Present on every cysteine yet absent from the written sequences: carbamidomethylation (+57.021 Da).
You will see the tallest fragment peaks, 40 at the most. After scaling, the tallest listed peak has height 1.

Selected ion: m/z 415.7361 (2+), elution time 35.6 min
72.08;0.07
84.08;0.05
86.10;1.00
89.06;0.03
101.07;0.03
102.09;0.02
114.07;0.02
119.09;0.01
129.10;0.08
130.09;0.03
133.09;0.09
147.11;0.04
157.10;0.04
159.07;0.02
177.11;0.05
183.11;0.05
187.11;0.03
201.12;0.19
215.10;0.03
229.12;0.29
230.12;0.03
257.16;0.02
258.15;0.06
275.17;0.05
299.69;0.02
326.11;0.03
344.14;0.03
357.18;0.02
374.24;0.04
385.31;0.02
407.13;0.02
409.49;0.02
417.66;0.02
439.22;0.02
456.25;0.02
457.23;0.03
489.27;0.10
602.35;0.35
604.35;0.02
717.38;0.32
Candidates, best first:
1. LDIDVQK - very high
Formula: C36H63N9O13
Monoisotopic mass: 829.4545 Da
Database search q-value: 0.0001
Species: Haloferax mediterranei
Observed mass: 829.458 Da
Annotated peaks: {"y1+": 147.11, "y2+": 275.17, "y3+": 374.24, "y4+": 489.27, "y5+": 602.35, "y6+": 717.38, "b2+": 229.12, "b4+": 457.23, "y1-H2O+": 129.10, "y1-NH3+": 130.09, "y2-NH3+": 258.15, "b4-H2O+": 439.22, "a2+": 201.12, "int. DV-CO": 187.11, "int. DV": 215.10, "int. DID": 344.14, "imm. V": 72.08, "imm. K-NH3": 84.08, "imm. L/I": 86.10, "imm. Q": 101.07, "b2+ isotope": 230.12}

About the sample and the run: The specimen is from Haloferax mediterranei ATCC 33500. Membrane pellet solubilised with Triton X-100, enriched by DEAE-Sepharose then Q-Sepharose; TCA precipitation, reduction, alkylation, trypsin in-solution digestion, C18 desalting; Agilent 1290 LC with AdvanceBio peptide mapping column, 6550 QTOF, positive ESI, Auto MS/MS top 20. Proteolysis was carried out with trypsin. Peptides were fragmented with CID.